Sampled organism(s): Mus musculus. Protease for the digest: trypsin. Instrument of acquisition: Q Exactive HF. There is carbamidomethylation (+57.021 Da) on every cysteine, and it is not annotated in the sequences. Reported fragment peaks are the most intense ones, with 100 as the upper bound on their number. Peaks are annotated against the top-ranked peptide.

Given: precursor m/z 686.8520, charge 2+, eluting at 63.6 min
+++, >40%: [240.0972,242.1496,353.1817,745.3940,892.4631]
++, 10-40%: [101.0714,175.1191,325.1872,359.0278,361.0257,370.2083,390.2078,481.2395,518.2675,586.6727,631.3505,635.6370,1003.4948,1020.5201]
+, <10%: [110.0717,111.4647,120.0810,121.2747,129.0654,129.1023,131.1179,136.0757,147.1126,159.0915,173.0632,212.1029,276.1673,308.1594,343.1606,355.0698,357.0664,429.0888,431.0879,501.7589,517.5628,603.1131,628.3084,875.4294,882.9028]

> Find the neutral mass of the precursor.
The value is 1371.689 Da, the product of (m/z − 1.00728) and 2.

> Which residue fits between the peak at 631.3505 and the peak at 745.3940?
The gap comes to 114.0435. The residue that fits is asparagine (N), residue mass 114.0429.

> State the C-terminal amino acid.
The residue is arginine (R).

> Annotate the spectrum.
175.1191  y1 +R
276.1673  y2 +T
390.2078  y3 +N
518.2675  y4 +Q
631.3505  y5 +L
745.3940  y6 +N
892.4631  y7 +F
1020.5201  y8 +Q
240.0972  b2 +[Gln->pyro-Glu]-QQ
353.1817  b3 +L
481.2395  b4 +Q
628.3084  b5 +F
875.4294  y7-NH3
1003.4948  y8-NH3
501.7589  y8-H2O²⁺
212.1029  a2
325.1872  a3
242.1496  int QL
370.2083  int QLQ
101.0714  imm(Q)
120.0810  imm(F)

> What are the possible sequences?
[Gln->pyro-Glu]-QQLQFNLQNTR [high]

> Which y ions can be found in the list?
y1, y2, y3, y4, y5, y6, y7 and y8.

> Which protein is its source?
Rho GTPase-activating protein 42 (Arhgap42, B2RQE8), residues 192 to 202.